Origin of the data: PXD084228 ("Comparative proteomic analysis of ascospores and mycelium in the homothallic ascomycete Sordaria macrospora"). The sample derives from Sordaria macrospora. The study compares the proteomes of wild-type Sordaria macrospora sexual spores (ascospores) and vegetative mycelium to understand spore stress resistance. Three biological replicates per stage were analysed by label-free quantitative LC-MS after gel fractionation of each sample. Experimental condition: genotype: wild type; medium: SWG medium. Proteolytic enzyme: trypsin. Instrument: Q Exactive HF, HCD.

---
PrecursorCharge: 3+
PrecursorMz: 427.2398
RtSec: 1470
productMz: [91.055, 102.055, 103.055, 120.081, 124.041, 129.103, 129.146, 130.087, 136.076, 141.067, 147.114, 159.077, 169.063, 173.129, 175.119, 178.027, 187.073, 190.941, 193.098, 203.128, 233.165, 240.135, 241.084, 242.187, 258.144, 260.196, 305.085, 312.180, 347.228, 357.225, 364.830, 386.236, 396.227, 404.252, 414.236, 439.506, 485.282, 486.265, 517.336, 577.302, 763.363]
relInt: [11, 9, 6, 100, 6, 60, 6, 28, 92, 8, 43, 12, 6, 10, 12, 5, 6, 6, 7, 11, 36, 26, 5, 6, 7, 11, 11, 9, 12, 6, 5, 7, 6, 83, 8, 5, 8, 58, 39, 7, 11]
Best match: GEKVEGYLGSLK
Posterior probability: 0.90
Calculated mass: 1278.6820 Da
Matched intensity: 58%
Source protein: Uncharacterized protein (SMACR_00524, A0A8S9A2V8)
Annotation:
147.11,y1
260.20,y2
347.23,y3
404.25,y4
517.34,y5
187.07,b2
414.24,b4
763.36,b7
129.10,y1-H2O
130.09,y1-NH3
242.19,y2-H2O
386.24,y4-H2O
169.06,b2-H2O
396.23,b4-H2O
159.08,a2
240.14,EK-H2O internal
258.14,EK internal
102.06,immonium E
136.08,immonium Y